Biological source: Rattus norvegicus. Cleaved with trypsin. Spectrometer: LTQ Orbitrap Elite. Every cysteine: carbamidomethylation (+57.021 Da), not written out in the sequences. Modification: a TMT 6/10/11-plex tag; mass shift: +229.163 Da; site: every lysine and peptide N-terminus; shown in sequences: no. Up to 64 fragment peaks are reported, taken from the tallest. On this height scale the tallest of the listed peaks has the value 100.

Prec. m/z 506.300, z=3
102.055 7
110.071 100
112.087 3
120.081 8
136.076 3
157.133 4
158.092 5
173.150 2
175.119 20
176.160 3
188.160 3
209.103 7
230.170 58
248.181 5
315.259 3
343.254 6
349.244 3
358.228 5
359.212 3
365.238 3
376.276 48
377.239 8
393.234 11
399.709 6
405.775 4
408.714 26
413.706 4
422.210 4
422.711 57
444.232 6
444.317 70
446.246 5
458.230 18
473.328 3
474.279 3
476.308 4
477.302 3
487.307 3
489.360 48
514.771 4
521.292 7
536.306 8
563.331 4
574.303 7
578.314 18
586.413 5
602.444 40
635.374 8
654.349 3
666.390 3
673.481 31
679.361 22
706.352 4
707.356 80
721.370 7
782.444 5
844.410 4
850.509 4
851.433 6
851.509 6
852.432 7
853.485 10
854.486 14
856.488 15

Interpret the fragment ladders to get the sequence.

The 3+ precursor ion, m/z 506.300, has neutral mass 1515.878 Da.

y series | from C-terminus | start H2O + H+ (19.018):
y1 376.276: +357.258 = K(+229.16)
y2 489.360: +113.084 = L/I
y3 602.444: +113.084 = L/I
y4 673.481: +71.037 = A
Remaining mass between the last y ion and MH+: 843.40 = residues not identified by this step

From the N-terminus, the b series, with one proton (1.007) as its origin:
b1 393.234: +392.227 = Y with the terminal +229.16
b2 521.292: +128.058 = Q
b3 578.314: +57.022 = G
b4 707.356: +129.042 = E
b5 844.410: +137.054 = H

The peptide comes out as YQGEHALLK, calculated mass 1515.882 Da. The mass differences alone cannot distinguish L from I.

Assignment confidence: confident, 99%
Fragment ions:
- y1 +K, 376.276
- y2 +L, 489.360
- y3 +L, 602.444
- y4 +A, 673.481
- y5(2+) +H, 405.775
- b1 +Y, 393.234
- b2 +Q, 521.292
- b3 +G, 578.314
- b4 +E, 707.356
- b5 +H, 844.410
- b5(2+), 422.711
- b6(2+) +A, 458.230
- b7(2+) +L, 514.771
- b5-18(2+), 413.706
- a1, 365.238
- a4, 679.361
- HA internal, 209.103
- imm E, 102.055
- imm H, 110.071
- imm Y, 136.076
- intact tag, 230.170